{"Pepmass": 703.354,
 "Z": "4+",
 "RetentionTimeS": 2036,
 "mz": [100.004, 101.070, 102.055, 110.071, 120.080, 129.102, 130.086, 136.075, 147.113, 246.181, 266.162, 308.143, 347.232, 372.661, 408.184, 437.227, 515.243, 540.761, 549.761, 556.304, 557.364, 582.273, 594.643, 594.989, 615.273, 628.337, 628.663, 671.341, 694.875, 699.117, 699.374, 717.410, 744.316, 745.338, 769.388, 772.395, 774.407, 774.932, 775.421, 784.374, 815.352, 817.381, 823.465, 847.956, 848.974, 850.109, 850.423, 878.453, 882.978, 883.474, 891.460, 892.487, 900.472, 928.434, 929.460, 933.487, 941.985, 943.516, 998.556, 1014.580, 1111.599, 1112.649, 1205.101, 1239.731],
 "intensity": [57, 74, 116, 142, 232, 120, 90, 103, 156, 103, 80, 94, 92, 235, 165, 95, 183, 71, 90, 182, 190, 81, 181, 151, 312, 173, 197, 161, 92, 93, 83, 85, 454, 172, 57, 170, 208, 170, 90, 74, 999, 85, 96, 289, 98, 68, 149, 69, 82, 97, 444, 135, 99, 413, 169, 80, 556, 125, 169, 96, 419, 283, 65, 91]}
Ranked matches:
1. [Acetyl]-RSEAEEAITSFNGHKPPGSSEPITVK, firm, 99%
Chemical formula: C121H192N34O43; Calculated mass: 2809.3883 Da; Protein: ELAV-like protein 1 (ELAVL1, Q15717); Position in protein: 157-182; Organism: Homo sapiens; Residues the ladder does not order: R1-E5, N12-K15, P16-E21
Interpreted peaks: b7 = 815.352 | y18++ = 941.985 | b6 = 744.316 | y17++ = 891.460 | y11 = 1111.599 | b8 = 928.434 | b5 = 615.273 | y16++ = 847.956 | b6++ = 372.661 | F immonium = 120.080 | y15++ = 774.407 | y5 = 557.364 | b9++ = 515.243 | y11++ = 556.304 | y17+++ = 594.643 | b7++ = 408.184 | y1 = 147.113 | H immonium = 110.071 | y1-H2O = 129.102 | E immonium = 102.055 | y2 = 246.181 | y9-NH3 = 900.472 | internal NGHK = 437.227 | b5++ = 308.143 | y3 = 347.232 | b10-H2O++ = 549.761 | y1-NH3 = 130.086 | internal HK = 266.162 | b22+++ = 784.374

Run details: Biological source: Homo sapiens. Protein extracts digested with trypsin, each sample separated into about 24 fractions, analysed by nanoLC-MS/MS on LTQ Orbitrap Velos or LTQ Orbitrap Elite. Proteins were proteolysed with trypsin. The technique used to fragment the peptides was HCD.